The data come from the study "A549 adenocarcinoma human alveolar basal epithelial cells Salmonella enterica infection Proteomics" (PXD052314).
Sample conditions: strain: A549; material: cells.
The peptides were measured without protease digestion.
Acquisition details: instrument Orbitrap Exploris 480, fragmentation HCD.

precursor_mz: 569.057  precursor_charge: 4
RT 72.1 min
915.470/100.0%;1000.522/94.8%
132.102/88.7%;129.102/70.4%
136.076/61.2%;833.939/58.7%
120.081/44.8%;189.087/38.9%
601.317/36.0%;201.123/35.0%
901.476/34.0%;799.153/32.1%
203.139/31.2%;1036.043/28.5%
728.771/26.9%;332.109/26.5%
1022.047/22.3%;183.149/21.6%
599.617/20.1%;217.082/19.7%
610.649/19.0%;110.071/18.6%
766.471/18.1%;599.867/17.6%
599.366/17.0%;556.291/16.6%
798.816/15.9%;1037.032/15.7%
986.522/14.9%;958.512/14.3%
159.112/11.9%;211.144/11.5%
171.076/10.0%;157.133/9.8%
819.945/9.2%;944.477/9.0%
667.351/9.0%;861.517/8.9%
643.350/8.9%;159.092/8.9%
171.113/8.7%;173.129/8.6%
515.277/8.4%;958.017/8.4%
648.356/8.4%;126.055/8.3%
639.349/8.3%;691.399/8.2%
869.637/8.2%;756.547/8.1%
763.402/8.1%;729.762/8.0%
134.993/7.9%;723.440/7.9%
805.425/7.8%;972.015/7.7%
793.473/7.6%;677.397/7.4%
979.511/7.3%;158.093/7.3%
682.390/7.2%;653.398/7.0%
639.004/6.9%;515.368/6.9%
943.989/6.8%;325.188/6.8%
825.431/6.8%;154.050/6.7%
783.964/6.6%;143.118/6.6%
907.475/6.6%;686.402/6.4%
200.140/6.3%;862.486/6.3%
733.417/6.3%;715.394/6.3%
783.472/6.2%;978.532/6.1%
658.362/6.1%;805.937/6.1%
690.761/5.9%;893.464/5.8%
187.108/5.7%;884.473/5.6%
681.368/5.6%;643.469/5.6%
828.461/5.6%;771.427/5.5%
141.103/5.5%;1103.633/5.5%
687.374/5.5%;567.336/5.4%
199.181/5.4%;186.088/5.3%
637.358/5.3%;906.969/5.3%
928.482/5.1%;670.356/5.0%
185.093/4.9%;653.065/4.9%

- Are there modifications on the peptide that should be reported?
  No reportable modification.

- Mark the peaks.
  132.10 → y1
203.14 → y2
515.28 → b4
771.43 → b6
805.43 → b12^2+
833.94 → b13^2+
915.47 → b14^2+
610.65 → b14^3+
972.02 → b15^2+
1000.52 → b16^2+
667.35 → b16^3+
1036.04 → b17^2+
825.43 → b13-NH3^2+
120.08 → imm. F
136.08 → imm. Y

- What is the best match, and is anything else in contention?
  NRMLKQMLFRYQGYIGAAL 99%